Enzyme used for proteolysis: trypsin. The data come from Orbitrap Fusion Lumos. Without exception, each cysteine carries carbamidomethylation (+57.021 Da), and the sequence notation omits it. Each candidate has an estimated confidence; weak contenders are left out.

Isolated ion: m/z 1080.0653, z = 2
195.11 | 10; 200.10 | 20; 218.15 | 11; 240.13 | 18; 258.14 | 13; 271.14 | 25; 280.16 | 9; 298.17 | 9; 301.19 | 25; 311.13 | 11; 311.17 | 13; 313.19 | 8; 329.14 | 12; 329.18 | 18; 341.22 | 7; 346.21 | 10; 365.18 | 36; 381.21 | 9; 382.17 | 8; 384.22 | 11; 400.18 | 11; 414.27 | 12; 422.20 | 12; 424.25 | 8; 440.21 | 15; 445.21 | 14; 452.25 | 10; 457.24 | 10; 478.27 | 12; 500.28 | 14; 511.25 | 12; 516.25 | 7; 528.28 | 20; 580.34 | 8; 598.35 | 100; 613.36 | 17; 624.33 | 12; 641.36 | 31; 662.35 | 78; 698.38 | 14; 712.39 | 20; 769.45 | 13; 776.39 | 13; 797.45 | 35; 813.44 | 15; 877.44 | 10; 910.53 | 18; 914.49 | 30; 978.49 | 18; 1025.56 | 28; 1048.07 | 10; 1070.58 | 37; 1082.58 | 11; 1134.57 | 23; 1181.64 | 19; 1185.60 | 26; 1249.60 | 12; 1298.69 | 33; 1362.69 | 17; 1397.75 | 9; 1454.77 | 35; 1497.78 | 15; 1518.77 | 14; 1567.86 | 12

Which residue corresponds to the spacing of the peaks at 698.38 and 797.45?
Peak-to-peak difference 99.07; matches valine (V), residue mass 99.07.

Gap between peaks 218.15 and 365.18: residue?
The separation is 147.03, consistent with methionine (M) with oxidation at residue mass 147.04.

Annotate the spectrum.
y2 +AK (218.15) | y3 +M[Oxidation] (365.18) | y4 +L (478.27) | y6 +PS (662.35) | y7 +N (776.39) | y8 +T (877.44) | y9 +T (978.49) | y11 +GV (1134.57) | y12 +D (1249.60) | y13 +L (1362.69) | y15 +GV (1518.77) | b2 +KE (258.14) | b3 +A (329.18) | b4 +Q (457.24) | b5 +A (528.28) | b6 +L (641.36) | b7 +G (698.38) | b8 +V (797.45) | b9 +L (910.53) | b10 +D (1025.56) | b11 +G (1082.58) | b12 +V (1181.64) | b15 +TTN (1497.78) | y4-CH4SO (414.27) | y6-CH4SO (598.35) | y7-CH4SO (712.39) | y8-CH4SO (813.44) | y9-CH4SO (914.49) | y11-CH4SO (1070.58) | y12-CH4SO (1185.60) | y13-CH4SO (1298.69) | y14-CH4SO (1397.75) | y15-CH4SO (1454.77) | y16-CH4SO (1567.86) | b2-H2O (240.13) | b3-H2O (311.17) | b4-NH3 (440.21) | b5-NH3 (511.25) | b6-NH3 (624.33) | a3 (301.19) | a5 (500.28) | a6 (613.36) | a8 (769.45) | parent-CH4SO(2+) (1048.07) | AQ internal (200.10) | AQA internal (271.14) | PSL-H2O internal (280.16) | PSL internal (298.17) | EAQ-H2O internal (311.13) | QAL internal (313.19) | EAQ internal (329.14) | ALGV internal (341.22) | AQAL internal (384.22) | EAQA internal (400.18) | PSLM[Oxidation] internal (445.21) | PSLM[Oxidation]A internal (516.25)

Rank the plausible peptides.
KEAQALGVLDGVTTNPSLM[Oxidation]AK (confidence 99%)